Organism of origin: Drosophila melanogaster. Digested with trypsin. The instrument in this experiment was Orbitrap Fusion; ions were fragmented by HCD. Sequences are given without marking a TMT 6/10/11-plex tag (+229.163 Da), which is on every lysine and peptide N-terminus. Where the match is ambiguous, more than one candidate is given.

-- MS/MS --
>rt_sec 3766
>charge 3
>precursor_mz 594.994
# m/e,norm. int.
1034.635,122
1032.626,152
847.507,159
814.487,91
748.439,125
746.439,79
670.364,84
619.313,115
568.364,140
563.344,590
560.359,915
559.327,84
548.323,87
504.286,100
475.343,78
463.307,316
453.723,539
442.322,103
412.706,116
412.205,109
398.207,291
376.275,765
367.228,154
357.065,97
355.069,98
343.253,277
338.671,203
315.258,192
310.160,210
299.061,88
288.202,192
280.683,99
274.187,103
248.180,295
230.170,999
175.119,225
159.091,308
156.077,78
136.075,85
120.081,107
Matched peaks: 120.081 [imm. F], 159.091 [imm. W], 230.170 [tag ion], 280.683 [y3(2+)], 310.160 [b3(2+)], 338.671 [b4(2+)], 367.228 [b1], 376.275 [y1], 412.205 [b5(2+)], 412.706 [b5(2+) iso1], 453.723 [b6-H2O(2+)], 463.307 [y2], 504.286 [b2], 560.359 [y3], 619.313 [b3], 746.439 [y4]
Sequence: HHDGFTLWPSK (prob. 0.99)
Modified residues: only the fixed ones
Chemical formula: C78[13C]8H125N19[15N]2O20
Matched intensity: 57%
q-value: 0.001
Species: Drosophila melanogaster
Neutral mass: 1781.960 Da